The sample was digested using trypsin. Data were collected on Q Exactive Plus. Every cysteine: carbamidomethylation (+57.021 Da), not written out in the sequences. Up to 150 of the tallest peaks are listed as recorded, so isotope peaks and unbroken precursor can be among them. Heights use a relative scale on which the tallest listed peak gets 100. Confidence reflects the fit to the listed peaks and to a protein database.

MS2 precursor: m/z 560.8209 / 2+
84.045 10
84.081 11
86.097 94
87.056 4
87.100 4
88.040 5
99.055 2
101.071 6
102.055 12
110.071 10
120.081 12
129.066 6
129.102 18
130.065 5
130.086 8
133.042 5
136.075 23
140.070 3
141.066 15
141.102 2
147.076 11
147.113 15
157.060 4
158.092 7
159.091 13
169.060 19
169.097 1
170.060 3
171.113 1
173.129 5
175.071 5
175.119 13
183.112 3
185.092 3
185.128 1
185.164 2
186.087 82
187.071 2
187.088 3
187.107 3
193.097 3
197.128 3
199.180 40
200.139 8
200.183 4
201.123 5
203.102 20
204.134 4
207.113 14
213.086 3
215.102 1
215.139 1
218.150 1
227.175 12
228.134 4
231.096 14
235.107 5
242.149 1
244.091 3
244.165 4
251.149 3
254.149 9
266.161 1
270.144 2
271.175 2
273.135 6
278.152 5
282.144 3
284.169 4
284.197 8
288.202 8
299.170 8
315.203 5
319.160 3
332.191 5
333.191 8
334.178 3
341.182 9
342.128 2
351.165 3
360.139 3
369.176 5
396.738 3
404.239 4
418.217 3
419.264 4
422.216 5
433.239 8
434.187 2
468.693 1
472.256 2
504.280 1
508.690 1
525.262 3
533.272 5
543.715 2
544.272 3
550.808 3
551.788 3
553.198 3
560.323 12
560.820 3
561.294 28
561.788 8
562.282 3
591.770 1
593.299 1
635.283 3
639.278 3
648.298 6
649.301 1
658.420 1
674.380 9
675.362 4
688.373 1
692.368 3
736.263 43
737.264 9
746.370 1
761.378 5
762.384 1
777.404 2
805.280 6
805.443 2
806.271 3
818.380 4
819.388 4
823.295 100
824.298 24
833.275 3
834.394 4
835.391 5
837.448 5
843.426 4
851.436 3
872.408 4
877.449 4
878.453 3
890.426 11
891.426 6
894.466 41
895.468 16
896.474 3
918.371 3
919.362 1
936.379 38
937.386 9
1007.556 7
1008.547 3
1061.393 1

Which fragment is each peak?
y1 +K: 147.113
y3 +GQ: 332.191
y4 +T: 433.239
y6 +IQ: 674.380
y7 +Y: 837.448
y8 +G: 894.466
y9 +L: 1007.556
y9^2: 504.280
b2 +IL: 227.175
b3 +G: 284.197
y1-H2O: 129.102
y1-NH3: 130.086
y5-NH3: 544.272
y8-NH3: 877.449
a2: 199.180
prec^2: 560.820
int. LGY: 334.178
immonium Q-NH3: 84.045
immonium K-NH3: 84.081
immonium L/I: 86.097
immonium Q: 101.071
immonium Y: 136.075
immonium L/I 13C: 87.100
a2 13C: 200.183
y8-NH3 13C: 878.453
y8 13C: 895.468
y8 13C2: 896.474

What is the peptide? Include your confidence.
ILGYIQTGQK (confidence 99%)